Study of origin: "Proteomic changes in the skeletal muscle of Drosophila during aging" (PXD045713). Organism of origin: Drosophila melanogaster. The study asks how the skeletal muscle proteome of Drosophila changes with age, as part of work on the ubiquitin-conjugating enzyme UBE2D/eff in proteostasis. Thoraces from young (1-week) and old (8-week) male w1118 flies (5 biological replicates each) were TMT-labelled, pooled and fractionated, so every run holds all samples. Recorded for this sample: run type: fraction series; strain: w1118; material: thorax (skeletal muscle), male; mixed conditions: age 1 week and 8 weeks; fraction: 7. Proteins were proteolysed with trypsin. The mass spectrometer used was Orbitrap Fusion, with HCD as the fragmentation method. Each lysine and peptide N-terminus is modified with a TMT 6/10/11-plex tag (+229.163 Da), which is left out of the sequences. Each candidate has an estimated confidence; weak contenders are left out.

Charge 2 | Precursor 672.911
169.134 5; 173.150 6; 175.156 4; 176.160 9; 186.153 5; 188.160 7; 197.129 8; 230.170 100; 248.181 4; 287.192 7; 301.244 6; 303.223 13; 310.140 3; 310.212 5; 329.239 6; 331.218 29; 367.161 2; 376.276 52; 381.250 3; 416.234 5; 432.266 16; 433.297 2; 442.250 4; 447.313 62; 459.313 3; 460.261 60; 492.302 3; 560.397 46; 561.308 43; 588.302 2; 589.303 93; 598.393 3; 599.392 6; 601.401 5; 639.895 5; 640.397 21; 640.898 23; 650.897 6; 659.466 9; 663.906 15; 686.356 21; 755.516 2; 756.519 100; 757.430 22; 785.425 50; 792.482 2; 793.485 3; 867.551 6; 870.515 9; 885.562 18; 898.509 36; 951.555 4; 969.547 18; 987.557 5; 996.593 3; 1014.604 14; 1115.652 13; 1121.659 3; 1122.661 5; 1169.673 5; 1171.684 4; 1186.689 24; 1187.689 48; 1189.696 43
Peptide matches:
- TEEPVIAK [very strong, 99%]
Molecular formula: C55[13C]8H107N11[15N]2O18; Backbone bonds with an ion: 7 of 7; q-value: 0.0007; Source protein: mannose-6-phosphate isomerase (Mpi, Q9VH77); Species: Drosophila melanogaster
Ions assigned: int(PV-CO) = 169.134, int(PV) = 197.129, whole tag = 230.170, a1 = 303.223, int(PVI) = 310.212, b1 = 331.218, y1 = 376.276, int(PVIA) = 381.250, a2 = 432.266, b2-H2O = 442.250, y2 = 447.313, b2 = 460.261, y3 = 560.397, a3 = 561.308, b3 = 589.303, y4 = 659.466, p-H2O^2 = 663.906, b4 = 686.356, y5 = 756.519, a5 = 757.430, b5 = 785.425, y6-H2O = 867.551, a6 = 870.515, y6 = 885.562, b6 = 898.509, b7 = 969.547, y7-H2O = 996.593, y7 = 1014.604